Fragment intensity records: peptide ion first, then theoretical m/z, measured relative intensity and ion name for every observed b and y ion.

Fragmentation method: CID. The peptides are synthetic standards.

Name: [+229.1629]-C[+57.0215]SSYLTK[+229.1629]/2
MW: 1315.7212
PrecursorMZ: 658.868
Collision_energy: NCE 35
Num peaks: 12
376.276 649 y1
377.239 90 y4(2+)
390.201 440 b1
464.271 20 y6(2+)
477.233 869 b2
564.265 350 b3
590.407 490 y3
727.328 480 b4
753.471 360 y4
840.412 999 b5
927.535 809 y6
941.460 310 b6

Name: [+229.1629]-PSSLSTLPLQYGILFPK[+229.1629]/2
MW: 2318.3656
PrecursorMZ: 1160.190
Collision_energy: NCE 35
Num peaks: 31
376.276 110 y1
414.255 30 b2
473.328 869 y2
501.287 90 b3
614.371 170 b4
620.397 350 y3
701.403 190 b5
733.481 210 y4
759.468 10 y11(2+)
802.451 410 b6
846.565 60 y5
903.586 190 y6
915.535 999 b7
953.566 50 y15(2+)
1012.588 130 b8
1066.650 200 y7
1125.672 130 b9
1194.708 60 y8
1253.730 200 b10
1307.792 40 y9
1404.845 959 y10
1416.794 150 b11
1473.815 100 b12
1517.929 120 y11
1586.899 220 b13
1618.977 60 y12
1699.983 340 b14
1706.009 90 y13
1819.093 70 y14
1847.052 490 b15
1906.125 20 y15

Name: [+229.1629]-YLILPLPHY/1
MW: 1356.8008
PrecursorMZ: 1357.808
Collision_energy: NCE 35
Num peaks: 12
393.234 60 b1
416.193 60 y3
506.318 270 b2
619.402 509 b3
626.330 150 y5
732.486 999 b4
739.414 110 y6
829.539 130 b5
852.498 50 y7
942.623 879 b6
965.582 70 y8
1176.734 360 b8